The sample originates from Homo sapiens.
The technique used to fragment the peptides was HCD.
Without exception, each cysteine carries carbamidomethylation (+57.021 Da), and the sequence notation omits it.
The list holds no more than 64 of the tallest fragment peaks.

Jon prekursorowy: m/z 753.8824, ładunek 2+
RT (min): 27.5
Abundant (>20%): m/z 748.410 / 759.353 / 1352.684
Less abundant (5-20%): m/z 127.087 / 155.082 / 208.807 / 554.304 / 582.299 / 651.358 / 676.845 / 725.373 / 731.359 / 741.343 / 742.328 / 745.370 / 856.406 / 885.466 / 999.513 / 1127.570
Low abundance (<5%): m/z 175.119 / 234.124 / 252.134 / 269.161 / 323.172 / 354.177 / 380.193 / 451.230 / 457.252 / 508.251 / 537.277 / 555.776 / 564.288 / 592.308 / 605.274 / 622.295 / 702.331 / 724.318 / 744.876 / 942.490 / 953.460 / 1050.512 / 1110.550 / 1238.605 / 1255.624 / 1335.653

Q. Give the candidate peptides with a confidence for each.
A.
* GPPQQGGHPPPPQGR (very strong, 99%)

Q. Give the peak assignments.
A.
127.087: a2
155.082: b2
175.119: y1
234.124: b3-H2O
252.134: b3
323.172: int(PPQ)
354.177: int(PQQ)
380.193: b4
451.230: int(PPQQ)
457.252: y4
508.251: b5
537.277: y5-NH3
554.304: y5
555.776: y11-NH3^2
564.288: y11^2
605.274: b7-NH3
622.295: b7
651.358: y6
676.845: y13^2
725.373: y14^2
731.359: a8
741.343: b8-H2O
742.328: b8-NH3
744.876: parent-H2O^2
745.370: parent-NH3^2
748.410: y7
759.353: b8
856.406: b9
885.466: y8
942.490: y9
953.460: b10
999.513: y10
1050.512: b11
1110.550: y11-NH3
1127.570: y11
1238.605: y12-NH3
1255.624: y12
1335.653: y13-NH3
1352.684: y13

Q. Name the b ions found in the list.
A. b2, b3, b4, b5, b7, b8, b9, b10 and b11.

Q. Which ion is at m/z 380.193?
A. m/z 380.193 is identified as b4, representing the first 4 residues (GPPQ), charge 1+.

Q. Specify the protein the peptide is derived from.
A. Salivary acidic proline-rich phosphoprotein 1/2 (PRH1, P02810), residues 93 to 107.

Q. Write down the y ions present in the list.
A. y1, y4, y5, y6, y7, y8, y9, y10, y11, y12, y13 and y14.